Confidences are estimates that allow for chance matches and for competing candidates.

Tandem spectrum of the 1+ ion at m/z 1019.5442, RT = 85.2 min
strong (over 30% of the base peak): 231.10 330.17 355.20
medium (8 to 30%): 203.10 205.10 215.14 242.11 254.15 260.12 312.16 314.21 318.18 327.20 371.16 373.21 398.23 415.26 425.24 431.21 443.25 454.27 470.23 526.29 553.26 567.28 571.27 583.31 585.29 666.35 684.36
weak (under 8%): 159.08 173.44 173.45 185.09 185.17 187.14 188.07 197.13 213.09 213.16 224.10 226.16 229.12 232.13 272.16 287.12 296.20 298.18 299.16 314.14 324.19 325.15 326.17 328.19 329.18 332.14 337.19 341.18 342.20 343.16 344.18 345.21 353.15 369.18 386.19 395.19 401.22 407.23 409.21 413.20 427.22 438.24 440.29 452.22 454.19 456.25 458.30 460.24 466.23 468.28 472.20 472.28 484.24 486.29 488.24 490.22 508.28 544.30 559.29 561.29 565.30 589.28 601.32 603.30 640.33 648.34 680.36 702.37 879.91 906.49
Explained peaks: y1 at 205.10, y2 at 318.18, b2 at 231.10, b3 at 330.17, b4 at 443.25, b5 at 544.30, b6 at 601.32, b7 at 702.37, y3-H2O at 401.22, y5-H2O at 559.29, b4-H2O at 425.24, b5-H2O at 526.29, b6-H2O at 583.31, b7-H2O at 684.36, a2 at 203.10, a4 at 415.26, int TGT-H2O at 242.11, int ITG-H2O at 254.15, int TGT at 260.12, int ITG at 272.16, int VIT-H2O at 296.20, int VIT at 314.21, int EVI-H2O at 324.19, int EVI at 342.20, int ITGT at 373.21
Best match: TEVITGTLW
Match confidence: 0.99
Mods: none
Mass error: +3.3 ppm
Cleavages seen: 7 of 8
Source protein: Catenin delta-1 (CTNND1, O60716)
Location: 469-477
Protein's organism: Homo sapiens
Order taken from the database: T1-E2

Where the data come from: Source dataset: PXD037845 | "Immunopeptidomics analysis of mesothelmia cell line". The sample was sourced from Homo sapiens. The peptides went into the measurement without being digested by a protease. These spectra were measured on Orbitrap Fusion.